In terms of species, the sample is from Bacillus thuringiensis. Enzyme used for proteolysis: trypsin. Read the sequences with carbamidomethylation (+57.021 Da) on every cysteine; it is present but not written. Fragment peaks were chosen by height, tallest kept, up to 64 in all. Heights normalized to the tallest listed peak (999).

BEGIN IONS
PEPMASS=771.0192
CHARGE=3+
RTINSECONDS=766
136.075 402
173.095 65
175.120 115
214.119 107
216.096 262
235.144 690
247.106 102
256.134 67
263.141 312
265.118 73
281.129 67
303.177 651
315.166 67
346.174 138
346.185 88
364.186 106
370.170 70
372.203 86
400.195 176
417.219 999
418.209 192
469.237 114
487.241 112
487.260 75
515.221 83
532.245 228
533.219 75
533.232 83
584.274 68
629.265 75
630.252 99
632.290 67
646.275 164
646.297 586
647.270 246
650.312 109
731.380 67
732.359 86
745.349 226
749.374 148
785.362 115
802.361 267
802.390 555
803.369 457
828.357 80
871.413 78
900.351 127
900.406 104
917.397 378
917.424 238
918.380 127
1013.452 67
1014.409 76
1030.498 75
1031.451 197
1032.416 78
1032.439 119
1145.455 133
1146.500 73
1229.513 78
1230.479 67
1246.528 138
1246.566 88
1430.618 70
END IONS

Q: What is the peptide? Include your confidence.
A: VYTATNVNTTTNNDGVNDNGAR [99%]

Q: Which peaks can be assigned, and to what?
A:
Y immonium: 136.08
y1: 175.12
internal NV: 214.12
internal TN: 216.10
a2: 235.14
internal YT-H2O: 247.11
b2: 263.14
internal YT: 265.12
y3: 303.18
internal TNV: 315.17
b3-H2O: 346.17
b3: 364.19
y4-NH3: 400.20
y4: 417.22
y5-NH3: 515.22
y5: 532.25
y6-NH3: 629.27
y6: 646.30
b6: 650.31
b7-H2O: 731.38
b7-NH3: 732.36
y7: 745.35
b7: 749.37
y8-NH3: 785.36
y8: 802.39
y9: 917.40
y10-H2O: 1013.45
y10-NH3: 1014.41
y10: 1031.45
y12-NH3: 1229.51
y12: 1246.53
y14-H2O: 1430.62

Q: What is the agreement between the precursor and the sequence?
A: From the calculated m/z, 771.0230, an error of -5.0 ppm follows.

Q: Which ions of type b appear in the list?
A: b2, b3, b6 and b7.

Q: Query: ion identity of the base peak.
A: m/z 417.219 is y4: the last 4 residues (NGAR), charge 1+.

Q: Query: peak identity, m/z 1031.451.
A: The ion at m/z 1031.451 is y10, corresponding to the last 10 residues (NDGVNDNGAR), charge 1+.